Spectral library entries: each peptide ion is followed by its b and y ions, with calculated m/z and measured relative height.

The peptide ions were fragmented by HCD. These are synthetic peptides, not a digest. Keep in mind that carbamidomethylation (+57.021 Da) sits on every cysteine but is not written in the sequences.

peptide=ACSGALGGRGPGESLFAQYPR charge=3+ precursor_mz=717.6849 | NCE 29
    232.0750 190 "b2"
    272.1717 30 "y2"
    319.1071 20 "b3"
    376.1285 40 "b4"
    435.2350 30 "y3"
    447.1656 40 "b5"
    560.2497 10 "b6"
    563.2936 40 "y4"
    634.3307 80 "y5"
    767.8917 50 "y14^2"
    781.3992 120 "y6"
    796.4024 519 "y15^2"
    852.9445 400 "y16^2"
    888.4630 120 "y17^2"
    894.4832 20 "y7"
    916.9738 330 "y18^2"
    960.4897 999 "y19^2"
    981.5153 50 "y8"
    1040.5051 10 "y20^2"
    1321.6536 20 "y12"

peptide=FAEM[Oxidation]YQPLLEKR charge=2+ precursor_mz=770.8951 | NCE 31
    175.1190 120 "y1"
    219.1128 150 "b2"
    303.2139 120 "y2"
    348.1554 140 "b3"
    378.2423 10 "y6^2"
    432.2565 120 "y3"
    495.1908 110 "b4"
    545.3406 80 "y4"
    597.3210 80 "y9^2"
    658.2542 60 "b5"
    658.4246 30 "y5"
    661.8423 110 "y10^2"
    697.3608 70 "y11^2"
    755.4774 999 "y6"
    786.3127 50 "b6"
    883.5359 240 "y7"
    996.4495 10 "b8"
    1046.5994 270 "y8"
    1193.6348 40 "y9"
    1322.6772 20 "y10"

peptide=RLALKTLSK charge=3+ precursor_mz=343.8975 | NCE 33
    147.1128 559 "y1"
    234.1448 939 "y2"
    270.1924 250 "b2"
    288.6894 10 "y5^2"
    341.2296 999 "b3"
    342.2318 250 "b6^2"
    347.2289 240 "y3"
    398.7738 20 "b7^2"
    437.2920 50 "y8^2"
    442.2898 10 "b8^2"
    448.2766 350 "y4"
    454.3136 569 "b4"
    576.3715 80 "y5"
    582.4086 300 "b5"
    683.4563 30 "b6"

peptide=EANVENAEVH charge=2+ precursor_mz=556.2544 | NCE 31
    156.0768 659 "y1"
    201.0870 200 "b2"
    255.1452 340 "y2"
    315.1299 480 "b3"
    384.1878 120 "y3"
    399.1931 40 "y7^2"
    414.1983 140 "b4"
    455.2249 210 "y4"
    456.2145 80 "y8^2"
    491.7331 20 "y9^2"
    543.2409 120 "b5"
    569.2678 519 "y5"
    657.2839 30 "b6"
    698.3104 999 "y6"
    797.3788 260 "y7"
    911.4218 200 "y8"

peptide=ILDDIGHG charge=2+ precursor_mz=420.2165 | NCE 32
    213.0982 999 "y2"
    227.1754 150 "b2"
    270.1197 879 "y3"
    342.2024 20 "b3"
    383.2037 430 "y4"
    498.2307 220 "y5"
    613.2576 889 "y6"
    726.3417 529 "y7"

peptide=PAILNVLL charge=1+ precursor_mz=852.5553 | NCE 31
    169.0972 150 "b2"
    282.1812 999 "b3"
    395.2653 779 "b4"
    509.3082 250 "b5"
    608.3766 320 "b6"
    721.4607 220 "b7"

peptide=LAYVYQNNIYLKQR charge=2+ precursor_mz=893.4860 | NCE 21
    175.1190 180 "y1"
    303.1775 270 "y2"
    348.1918 689 "b3"
    431.2725 420 "y3"
    447.2602 260 "b4"
    670.3595 380 "y10^2"
    707.4199 759 "y5"
    719.8937 999 "y11^2"
    801.4254 889 "y12^2"
    1048.5898 380 "y8"
    1079.5520 210 "b9"
    1176.6484 430 "y9"
    1242.6154 270 "b10"
    1339.7117 809 "y10"

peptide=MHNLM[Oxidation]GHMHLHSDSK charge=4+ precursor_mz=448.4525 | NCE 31
    147.1128 220 "y1"
    234.1448 999 "y2"
    269.1067 629 "b2"
    287.1350 130 "y5^2"
    343.6770 30 "y6^2"
    349.1718 80 "y3"
    383.1496 120 "b3"
    412.2065 90 "y7^2"
    419.1783 90 "b7^2"
    436.2038 330 "y4"
    452.5355 30 "b11^3"
    477.7267 80 "y8^2"
    496.2337 90 "b4"
    519.8884 240 "b13^3"
    546.2562 110 "y9^2"
    553.2280 150 "b9^2"
    553.9208 250 "y14^3"
    573.2627 210 "y5"
    574.7669 150 "y10^2"
    648.2846 160 "y11^2"
    686.3468 80 "y6"
    704.8267 40 "y12^2"
    761.8481 30 "y13^2"
    823.4057 100 "y7"
    837.3494 70 "b7"
    954.4462 40 "y8"
    968.3900 20 "b8"

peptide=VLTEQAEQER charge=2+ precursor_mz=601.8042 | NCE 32
    175.1190 100 "y1"
    213.1598 440 "b2"
    304.1616 70 "y2"
    314.2074 100 "b3"
    380.6828 40 "y6^2"
    432.2201 140 "y3"
    443.2500 20 "b4"
    445.2041 20 "y7^2"
    495.7280 50 "y8^2"
    552.2700 30 "y9^2"
    561.2627 220 "y4"
    632.2998 490 "y5"
    760.3584 500 "y6"
    889.4010 340 "y7"
    990.4487 999 "y8"
    1103.5327 70 "y9"

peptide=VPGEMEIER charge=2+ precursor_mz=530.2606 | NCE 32
    175.1190 50 "y1"
    197.1284 30 "b2"
    304.1616 20 "y2"
    417.2456 40 "y3"
    480.7264 999 "y8^2"
    546.2882 60 "y4"
    677.3287 110 "y5"
    806.3713 80 "y6"
    863.3928 390 "y7"
    960.4455 130 "y8"

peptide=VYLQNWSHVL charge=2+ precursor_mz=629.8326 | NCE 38
    132.1019 70 "y1"
    231.1703 90 "y2"
    263.1390 999 "b2"
    368.2292 490 "y3"
    376.2231 80 "b3"
    455.2613 340 "y4"
    641.3406 140 "y5"
    755.3835 210 "y6"
    883.4421 120 "y7"
    996.5261 170 "y8"
    1159.5895 40 "y9"